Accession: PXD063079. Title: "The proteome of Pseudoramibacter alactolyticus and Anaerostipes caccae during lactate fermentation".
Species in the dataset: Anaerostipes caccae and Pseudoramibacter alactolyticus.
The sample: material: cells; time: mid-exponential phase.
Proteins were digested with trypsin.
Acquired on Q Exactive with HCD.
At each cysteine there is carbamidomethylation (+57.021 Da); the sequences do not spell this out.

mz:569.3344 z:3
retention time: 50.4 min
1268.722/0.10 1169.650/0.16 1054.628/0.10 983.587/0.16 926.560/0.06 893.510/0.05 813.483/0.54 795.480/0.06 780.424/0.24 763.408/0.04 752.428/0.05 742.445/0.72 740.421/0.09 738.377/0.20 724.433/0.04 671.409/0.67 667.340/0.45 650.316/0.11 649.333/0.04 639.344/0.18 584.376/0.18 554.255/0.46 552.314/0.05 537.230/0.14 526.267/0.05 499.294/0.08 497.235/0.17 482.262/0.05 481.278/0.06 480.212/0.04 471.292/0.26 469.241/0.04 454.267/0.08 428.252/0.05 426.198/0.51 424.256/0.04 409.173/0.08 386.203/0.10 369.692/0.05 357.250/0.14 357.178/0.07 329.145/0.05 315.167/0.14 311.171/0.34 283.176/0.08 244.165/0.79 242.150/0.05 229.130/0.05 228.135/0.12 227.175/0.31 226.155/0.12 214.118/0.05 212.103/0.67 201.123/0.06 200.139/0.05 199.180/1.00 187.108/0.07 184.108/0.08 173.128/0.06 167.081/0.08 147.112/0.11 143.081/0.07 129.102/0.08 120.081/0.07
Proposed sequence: IIPNVDAGLAASLNLPK (very strong)
Chemical formula: C77H132N20O23 | Theoretical neutral mass: 1704.9774 Da | Share of listed intensity explained: 81% | Bonds covered: 14 of 16 | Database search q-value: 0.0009 | Source protein: BMC domain protein (HMP0721_1632, E6MI99) | Protein positions: 15-31 | Observed mass: 1704.981 Da | Order not fixed by the main ion series: P3-N4
Assignments: y1-H2O = 129.102; internal AA = 143.081; y1 = 147.112; internal SL-CO = 173.128; internal PN-CO = 184.108; a2 = 199.180; internal LN-CO = 200.139; internal SL = 201.123; internal PN = 212.103; internal NV = 214.118; y2-H2O = 226.155; b2 = 227.175; internal LN = 228.135; internal AGL = 242.150; y2 = 244.165; internal PNV = 311.171; internal SLN = 315.167; internal NVD = 329.145; internal DAGL = 357.178; y3 = 357.250; internal ASLN = 386.203; internal IPNV = 424.256; internal PNVD = 426.198; internal SLNL = 428.252; y4-NH3 = 454.267; y4 = 471.292; internal PNVDA = 497.235; internal PNVDAG = 554.255; y5 = 584.376; y6 = 671.409; y7-H2O = 724.433; y7 = 742.445; a8 = 752.428; b8 = 780.424; y8-H2O = 795.480; y8 = 813.483; b9 = 893.510; y9 = 926.560; y10 = 983.587; y11 = 1054.628; y12 = 1169.650; y13 = 1268.722